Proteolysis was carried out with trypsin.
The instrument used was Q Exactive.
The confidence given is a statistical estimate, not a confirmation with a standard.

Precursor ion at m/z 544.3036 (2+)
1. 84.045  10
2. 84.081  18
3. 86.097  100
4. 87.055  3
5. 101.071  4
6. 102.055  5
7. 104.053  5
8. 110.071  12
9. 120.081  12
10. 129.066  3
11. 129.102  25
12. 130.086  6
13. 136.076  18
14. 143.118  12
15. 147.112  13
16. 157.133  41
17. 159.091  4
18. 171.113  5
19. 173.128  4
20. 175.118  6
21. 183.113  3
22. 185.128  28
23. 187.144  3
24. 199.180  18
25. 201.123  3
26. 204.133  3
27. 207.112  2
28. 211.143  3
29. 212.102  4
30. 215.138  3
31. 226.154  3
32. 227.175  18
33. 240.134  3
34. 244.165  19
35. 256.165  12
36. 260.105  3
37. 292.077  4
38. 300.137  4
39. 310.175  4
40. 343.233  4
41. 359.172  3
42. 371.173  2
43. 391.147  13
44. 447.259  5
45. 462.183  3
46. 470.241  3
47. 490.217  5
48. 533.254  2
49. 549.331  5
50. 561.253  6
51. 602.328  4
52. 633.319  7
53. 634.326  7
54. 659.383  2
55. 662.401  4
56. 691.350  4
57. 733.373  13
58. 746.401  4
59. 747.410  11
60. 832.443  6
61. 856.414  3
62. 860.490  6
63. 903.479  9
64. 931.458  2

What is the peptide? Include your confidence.
ALAVMC[+57.0215]VVPK
Reliability: 0.99

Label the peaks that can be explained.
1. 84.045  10 ?
2. 84.081  18 imm(K-NH3)
3. 86.097  100 imm(L/I)
4. 87.055  3 ?
5. 101.071  4 ?
6. 102.055  5 ?
7. 104.053  5 imm(M)
8. 110.071  12 ?
9. 120.081  12 ?
10. 129.066  3 ?
11. 129.102  25 y(1)-H2O
12. 130.086  6 y(1)-NH3
13. 136.076  18 ?
14. 143.118  12 internal AV-CO
15. 147.112  13 y(1)
16. 157.133  41 a(2)
17. 159.091  4 ?
18. 171.113  5 internal AV
19. 173.128  4 ?
20. 175.118  6 ?
21. 183.113  3 ?
22. 185.128  28 b(2)
23. 187.144  3 ?
24. 199.180  18 ?
25. 201.123  3 ?
26. 204.133  3 ?
27. 207.112  2 ?
28. 211.143  3 ?
29. 212.102  4 ?
30. 215.138  3 ?
31. 226.154  3 y(2)-H2O
32. 227.175  18 ?
33. 240.134  3 ?
34. 244.165  19 y(2)
35. 256.165  12 b(3)
36. 260.105  3 internal C[+57.0215]V
37. 292.077  4 internal MC[+57.0215]
38. 300.137  4 ?
39. 310.175  4 ?
40. 343.233  4 y(3)
41. 359.172  3 internal C[+57.0215]VV
42. 371.173  2 ?
43. 391.147  13 internal VMC[+57.0215]
44. 447.259  5 ?
45. 462.183  3 internal AVMC[+57.0215]
46. 470.241  3 ?
47. 490.217  5 internal VMC[+57.0215]V
48. 533.254  2 ?
49. 549.331  5 ?
50. 561.253  6 ?
51. 602.328  4 y(5)
52. 633.319  7 ?
53. 634.326  7 ?
54. 659.383  2 ?
55. 662.401  4 ?
56. 691.350  4 ?
57. 733.373  13 y(6)
58. 746.401  4 ?
59. 747.410  11 ?
60. 832.443  6 y(7)
61. 856.414  3 ?
62. 860.490  6 ?
63. 903.479  9 y(8)
64. 931.458  2 ?

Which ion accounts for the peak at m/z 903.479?
The ion at m/z 903.479 is y(8), corresponding to the last 8 residues (AVMCVVPK), charge 1+.

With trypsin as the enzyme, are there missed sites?
None present.